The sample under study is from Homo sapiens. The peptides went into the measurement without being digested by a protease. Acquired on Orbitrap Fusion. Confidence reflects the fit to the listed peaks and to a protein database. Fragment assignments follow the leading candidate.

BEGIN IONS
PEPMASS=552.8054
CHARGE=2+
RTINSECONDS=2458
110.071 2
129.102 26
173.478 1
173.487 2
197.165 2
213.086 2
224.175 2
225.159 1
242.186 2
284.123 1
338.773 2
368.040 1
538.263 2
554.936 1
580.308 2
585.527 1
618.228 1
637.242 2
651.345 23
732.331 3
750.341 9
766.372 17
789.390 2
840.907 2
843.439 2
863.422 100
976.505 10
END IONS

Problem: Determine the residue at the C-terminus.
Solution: Leucine or isoleucine, L/I.

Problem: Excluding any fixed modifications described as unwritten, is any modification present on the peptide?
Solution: Modifications to report: none.

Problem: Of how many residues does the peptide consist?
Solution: Residues: 9.

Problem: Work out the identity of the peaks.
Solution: {"y_4": 580.31, "y_5 +A": 651.35, "y_6 +D": 766.37, "y_7 +P": 863.42, "y_8 +L": 976.51, "b_2 +KL": 242.19, "b_2-18": 224.18, "b_2-17": 225.16, "int(PD)": 213.09, "int(PDA)": 284.12, "int(PDAYER)": 732.33}

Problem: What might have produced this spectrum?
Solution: KLPDAYERL - 99%

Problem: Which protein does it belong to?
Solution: Glucose-6-phosphate 1-dehydrogenase (G6PD, P11413), residues 432 to 440.

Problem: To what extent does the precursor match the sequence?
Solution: Theoretical m/z 552.8060; mass error -1.1 ppm.